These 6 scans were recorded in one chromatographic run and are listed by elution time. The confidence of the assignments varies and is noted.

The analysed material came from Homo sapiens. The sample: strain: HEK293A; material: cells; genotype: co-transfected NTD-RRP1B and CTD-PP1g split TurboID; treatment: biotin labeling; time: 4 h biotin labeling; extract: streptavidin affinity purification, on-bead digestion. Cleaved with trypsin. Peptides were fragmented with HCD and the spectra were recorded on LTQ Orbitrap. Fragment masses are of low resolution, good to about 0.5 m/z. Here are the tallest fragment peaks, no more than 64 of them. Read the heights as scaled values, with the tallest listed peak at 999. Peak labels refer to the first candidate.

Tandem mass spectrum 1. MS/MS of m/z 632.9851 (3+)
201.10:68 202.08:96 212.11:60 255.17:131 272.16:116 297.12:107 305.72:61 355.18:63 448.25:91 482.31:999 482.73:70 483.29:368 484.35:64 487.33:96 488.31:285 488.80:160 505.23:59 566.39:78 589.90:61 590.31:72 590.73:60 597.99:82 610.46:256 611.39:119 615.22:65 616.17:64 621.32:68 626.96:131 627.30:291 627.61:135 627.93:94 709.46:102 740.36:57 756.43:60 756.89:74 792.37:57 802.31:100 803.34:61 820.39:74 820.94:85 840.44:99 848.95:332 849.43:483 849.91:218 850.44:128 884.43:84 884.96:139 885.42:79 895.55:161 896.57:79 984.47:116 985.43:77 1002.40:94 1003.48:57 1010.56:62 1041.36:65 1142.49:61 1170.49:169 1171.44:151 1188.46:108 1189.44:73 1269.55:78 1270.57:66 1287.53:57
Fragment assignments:
201.10	b2
255.17	y2-NH3
272.16	y2
297.12	b4-H2O
305.72	y5^2
355.18	y6^2
448.25	y8^2
482.31	y4
610.46	y5
611.39	y5+i
627.30	p-H2O^3
709.46	y6
740.36	b8-H2O
756.43	y13^2
792.37	y14^2
820.39	y15^2
849.43	y16^2
884.43	y17^2
895.55	y8
896.57	y8+i
984.47	b10-H2O
1002.40	b10
1003.48	b10+i
1010.56	y9
1041.36	b11-H2O
1170.49	b12-H2O
1171.44	b12-H2O+i
1188.46	b12
1189.44	b12+i
1269.55	b13-H2O
1270.57	b13-H2O+i
1287.53	b13
Best hit: EAGGASREEN[Deamidated]GEVKPLPR
Probability correct: 95%
Could also be: none close
Order not fixed by the main ion series: S6-E9, G11-E12, P15-L16, P17-R18

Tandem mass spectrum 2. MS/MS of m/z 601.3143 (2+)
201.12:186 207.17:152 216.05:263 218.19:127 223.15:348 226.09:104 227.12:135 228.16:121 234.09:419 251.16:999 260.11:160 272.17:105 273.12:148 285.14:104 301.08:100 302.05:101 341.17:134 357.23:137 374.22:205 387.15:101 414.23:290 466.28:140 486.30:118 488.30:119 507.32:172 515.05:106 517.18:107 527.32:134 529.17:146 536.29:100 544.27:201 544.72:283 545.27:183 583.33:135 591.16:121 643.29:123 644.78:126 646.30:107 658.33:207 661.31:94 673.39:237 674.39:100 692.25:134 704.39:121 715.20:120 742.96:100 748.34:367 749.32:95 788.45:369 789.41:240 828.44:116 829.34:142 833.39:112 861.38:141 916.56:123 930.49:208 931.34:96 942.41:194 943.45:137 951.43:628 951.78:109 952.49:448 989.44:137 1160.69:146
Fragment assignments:
223.15	a2
251.16	b2
260.11	y2
357.23	y3-NH3
374.22	y3
414.23	b3
527.32	y5-NH3
529.17	b4
544.27	y5
544.72	y9^2
658.33	b5
673.39	y6
674.39	y6+i
788.45	y7
789.41	y7+i
828.44	b7
942.41	b8
943.45	b8+i
951.43	y8
Best hit: LHYN[Deamidated]EGLNIK
Probability correct: 98%
Could also be: none close
Order not fixed by the main ion series: G6-L7, I9-K10

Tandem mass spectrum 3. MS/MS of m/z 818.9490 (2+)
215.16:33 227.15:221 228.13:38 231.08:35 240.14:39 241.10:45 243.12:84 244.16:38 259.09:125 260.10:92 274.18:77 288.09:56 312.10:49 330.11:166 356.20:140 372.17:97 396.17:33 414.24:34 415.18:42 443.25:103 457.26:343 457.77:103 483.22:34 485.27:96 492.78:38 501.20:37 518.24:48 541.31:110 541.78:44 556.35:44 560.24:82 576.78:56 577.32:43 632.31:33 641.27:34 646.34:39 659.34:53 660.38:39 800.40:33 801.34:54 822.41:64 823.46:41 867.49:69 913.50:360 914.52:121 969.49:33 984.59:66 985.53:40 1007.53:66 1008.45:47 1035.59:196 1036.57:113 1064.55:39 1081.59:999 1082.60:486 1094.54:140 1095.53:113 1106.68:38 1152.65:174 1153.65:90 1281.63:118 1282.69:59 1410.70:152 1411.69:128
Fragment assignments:
227.15	b2
274.18	y2
356.20	b3
457.26	y8^2 or a4
485.27	b4
492.78	y9^2
501.20	y4-NH3
518.24	y4
541.31	y10^2
556.35	b5
560.24	b11^2
576.78	y11^2
641.27	y12^2
646.34	y5
913.50	y8
914.52	y8+i
984.59	y9
985.53	y9+i
1064.55	y10-NH3
1081.59	y10
1082.60	y10+i
1152.65	y11
1153.65	y11+i
1281.63	y12
1282.69	y12+i
1410.70	y13
1411.69	y13+i
Best hit: IIEEAPAPGIKS[Formyl]EVR
Probability correct: 85%
Could also be: none close
Order not fixed by the main ion series: P8-I10, S12-E13, V14-R15

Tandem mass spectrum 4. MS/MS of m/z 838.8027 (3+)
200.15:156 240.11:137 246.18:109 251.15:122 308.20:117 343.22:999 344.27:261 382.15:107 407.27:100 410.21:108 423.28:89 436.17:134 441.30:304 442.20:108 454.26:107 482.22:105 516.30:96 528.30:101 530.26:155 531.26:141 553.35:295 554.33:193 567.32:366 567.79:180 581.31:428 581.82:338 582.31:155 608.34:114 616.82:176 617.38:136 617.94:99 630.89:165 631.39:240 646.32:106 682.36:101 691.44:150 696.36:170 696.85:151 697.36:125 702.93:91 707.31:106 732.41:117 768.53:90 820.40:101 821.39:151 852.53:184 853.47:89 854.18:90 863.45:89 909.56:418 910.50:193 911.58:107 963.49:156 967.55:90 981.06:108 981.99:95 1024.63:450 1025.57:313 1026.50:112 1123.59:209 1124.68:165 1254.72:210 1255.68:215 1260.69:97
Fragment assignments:
200.15	b2
246.18	y2
343.22	y3
423.28	b4-H2O
441.30	b4
442.20	b4+i
553.35	y5
581.31	b10^2
630.89	b11^2
691.44	b6
696.36	b12^2
852.53	y8
853.47	y8+i
909.56	y9
910.50	y9+i
967.55	b8
981.06	y18^2
1024.63	y10 or b9
1123.59	y11
1124.68	y11+i
1254.72	y12
1260.69	b11
Best hit: AQKLLHYLGHVMVN[Deamidated]GPTTPIPVK
Probability correct: 95%
Could also be: none close
Order not fixed by the main ion series: A1-Q2, K3-L4, Y7-L8, G9-H10, V13-N14, P16-T18, P19-I20, V22-K23

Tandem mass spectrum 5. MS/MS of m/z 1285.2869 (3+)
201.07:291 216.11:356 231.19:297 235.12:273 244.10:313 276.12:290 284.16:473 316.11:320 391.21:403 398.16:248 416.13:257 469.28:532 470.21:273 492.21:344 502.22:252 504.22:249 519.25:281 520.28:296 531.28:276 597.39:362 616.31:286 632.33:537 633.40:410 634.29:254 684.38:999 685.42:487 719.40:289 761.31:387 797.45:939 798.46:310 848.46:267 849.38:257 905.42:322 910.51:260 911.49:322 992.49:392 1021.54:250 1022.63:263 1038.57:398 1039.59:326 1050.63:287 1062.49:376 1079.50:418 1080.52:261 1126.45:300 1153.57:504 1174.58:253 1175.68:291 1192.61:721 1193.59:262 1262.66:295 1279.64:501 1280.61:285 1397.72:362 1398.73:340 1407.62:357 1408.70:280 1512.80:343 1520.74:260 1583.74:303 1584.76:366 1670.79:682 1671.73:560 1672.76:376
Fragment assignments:
235.12	y4^2
276.12	b2
284.16	y2
469.28	y4
502.22	b4-NH3
519.25	b4
520.28	y9^2
597.39	y5
632.33	b5
684.38	y6
685.42	y6+i
719.40	b6
797.45	y7
798.46	y7+i
848.46	b7
905.42	b8
910.51	y8
992.49	b9
1021.54	y9-NH3
1038.57	y9
1039.59	y9+i
1062.49	b10-NH3
1079.50	b10
1080.52	b10+i
1126.45	b21-H2O^2
1153.57	y10
1174.58	b11-H2O
1192.61	b11
1193.59	b11+i
1262.66	b12-NH3
1279.64	b12
1280.61	b12+i
1397.72	y12
1398.73	y12+i
1407.62	b13
1408.70	b13+i
1512.80	y13
1520.74	b14
1583.74	y14
1670.79	y15
1671.73	y15+i
Best hit: KFQDLSEGSSISQLSFAEDISADEDDQILSQGKHK selected as M+1
Probability correct: 99%
Could also be: none close
Order not fixed by the main ion series: K1-F2, Q3-D4, S15-I20, E24-D25, G32-K33, H34-K35

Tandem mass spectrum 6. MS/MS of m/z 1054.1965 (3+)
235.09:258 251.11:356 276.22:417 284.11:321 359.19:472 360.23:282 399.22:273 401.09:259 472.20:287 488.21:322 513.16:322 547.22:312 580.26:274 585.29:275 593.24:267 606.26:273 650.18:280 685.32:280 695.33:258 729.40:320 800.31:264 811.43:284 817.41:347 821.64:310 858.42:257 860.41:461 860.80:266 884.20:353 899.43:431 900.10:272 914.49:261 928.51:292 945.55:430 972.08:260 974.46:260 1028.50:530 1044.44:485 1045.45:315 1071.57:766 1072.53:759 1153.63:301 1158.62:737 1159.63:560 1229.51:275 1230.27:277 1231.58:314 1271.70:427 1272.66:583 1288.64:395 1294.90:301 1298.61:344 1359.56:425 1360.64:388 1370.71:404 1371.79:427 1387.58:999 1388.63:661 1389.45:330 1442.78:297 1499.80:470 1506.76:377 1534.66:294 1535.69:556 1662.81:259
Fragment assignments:
284.11	b3-H2O
359.19	y3 or b4
472.20	y4 or b5-H2O
547.22	b6
580.26	b11^2 or y10^2
606.26	b12-H2O^2
860.41	b17^2
914.49	y17-NH3^2 or y17-H2O^2
945.55	b19^2
974.46	y8
1044.44	b10
1071.57	y9
1158.62	y10
1159.63	y10+i
1229.51	b12
1271.70	y11
1298.61	b13-H2O
1370.71	y12
1371.79	y12+i
1387.58	b14
1388.63	b14+i
1534.66	b15
1662.81	b16
Best hit: S[Formyl]GEGMGIRLDNASAFQGAVISPHYDSLLVK
Probability correct: 35%
Could also be: none close